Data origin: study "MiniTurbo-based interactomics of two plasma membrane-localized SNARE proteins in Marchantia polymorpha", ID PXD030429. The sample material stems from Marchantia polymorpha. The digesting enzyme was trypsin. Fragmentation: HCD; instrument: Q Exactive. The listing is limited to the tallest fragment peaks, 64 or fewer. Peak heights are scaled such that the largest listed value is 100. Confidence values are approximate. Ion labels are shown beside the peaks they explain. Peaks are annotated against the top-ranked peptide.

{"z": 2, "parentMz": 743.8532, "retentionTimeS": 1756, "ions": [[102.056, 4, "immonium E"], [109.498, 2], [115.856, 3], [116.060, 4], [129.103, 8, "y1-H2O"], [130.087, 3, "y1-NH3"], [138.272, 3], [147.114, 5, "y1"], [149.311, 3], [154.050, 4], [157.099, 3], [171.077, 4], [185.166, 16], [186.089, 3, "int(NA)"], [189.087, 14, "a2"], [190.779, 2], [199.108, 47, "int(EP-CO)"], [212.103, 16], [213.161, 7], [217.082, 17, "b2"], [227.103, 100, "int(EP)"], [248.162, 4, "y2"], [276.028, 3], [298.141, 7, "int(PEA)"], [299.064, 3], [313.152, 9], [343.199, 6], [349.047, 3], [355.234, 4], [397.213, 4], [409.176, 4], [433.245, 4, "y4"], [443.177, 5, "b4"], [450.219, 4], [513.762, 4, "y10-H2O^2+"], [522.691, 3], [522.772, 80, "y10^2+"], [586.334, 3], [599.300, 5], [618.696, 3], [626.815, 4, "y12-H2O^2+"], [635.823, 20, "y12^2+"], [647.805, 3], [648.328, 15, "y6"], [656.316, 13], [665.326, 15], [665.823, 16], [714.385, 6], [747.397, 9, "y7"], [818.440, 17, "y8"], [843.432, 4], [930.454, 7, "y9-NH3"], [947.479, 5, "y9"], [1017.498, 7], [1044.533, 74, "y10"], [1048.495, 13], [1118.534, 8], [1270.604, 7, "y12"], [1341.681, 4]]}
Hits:
1) SEPEPEAVNTNATK (0.99)
Modified residues: none
Elemental formula: C61H99N17O26
Calculated mass: 1485.6947 Da
Precursor mass error: -1.9 ppm
Matched intensity: 69%
Bonds covered: 9 of 13
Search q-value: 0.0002
Source protein: AAA+ ATPase domain-containing protein (AXG93_312s1050, A0A176W931)
Observed mass: 1485.692 Da